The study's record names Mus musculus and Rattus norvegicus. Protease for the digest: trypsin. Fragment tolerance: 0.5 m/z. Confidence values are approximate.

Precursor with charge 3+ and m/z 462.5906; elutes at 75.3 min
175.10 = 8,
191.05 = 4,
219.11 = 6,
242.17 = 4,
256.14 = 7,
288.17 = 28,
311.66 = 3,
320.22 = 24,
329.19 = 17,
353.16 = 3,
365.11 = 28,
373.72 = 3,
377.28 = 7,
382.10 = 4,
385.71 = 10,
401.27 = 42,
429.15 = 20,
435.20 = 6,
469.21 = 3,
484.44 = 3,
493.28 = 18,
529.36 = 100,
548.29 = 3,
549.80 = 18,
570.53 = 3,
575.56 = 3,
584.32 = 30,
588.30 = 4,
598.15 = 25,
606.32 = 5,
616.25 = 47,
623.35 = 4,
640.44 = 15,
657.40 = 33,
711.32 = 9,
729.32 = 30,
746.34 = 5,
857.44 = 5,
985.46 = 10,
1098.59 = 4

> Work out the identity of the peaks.
- 175.10: y1 +R
- 288.17: y2 +I
- 401.27: y3 +L
- 529.36: y4 +Q
- 657.40: y5 +Q
- 329.19: y5²⁺
- 385.71: y6²⁺ +L
- 584.32: y9²⁺ +YSF
- 219.11: b2 +FA
- 382.10: b3 +Y
- 469.21: b4 +S
- 616.25: b5 +F
- 729.32: b6 +L
- 857.44: b7 +Q
- 429.15: b7²⁺
- 985.46: b8 +Q
- 493.28: b8²⁺
- 1098.59: b9 +L
- 549.80: b9²⁺
- 606.32: b10²⁺ +I
- 640.44: y5-NH3
- 711.32: b6-H2O
- 484.44: b8-H2O²⁺
- 191.05: a2
- 365.11: b6²⁺ or b3-NH3

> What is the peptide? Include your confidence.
{"FAYSFLQQLIR": 0.99}

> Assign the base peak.
The signal at m/z 529.36 is annotated y4: the last 4 residues (QLIR), charge 1+.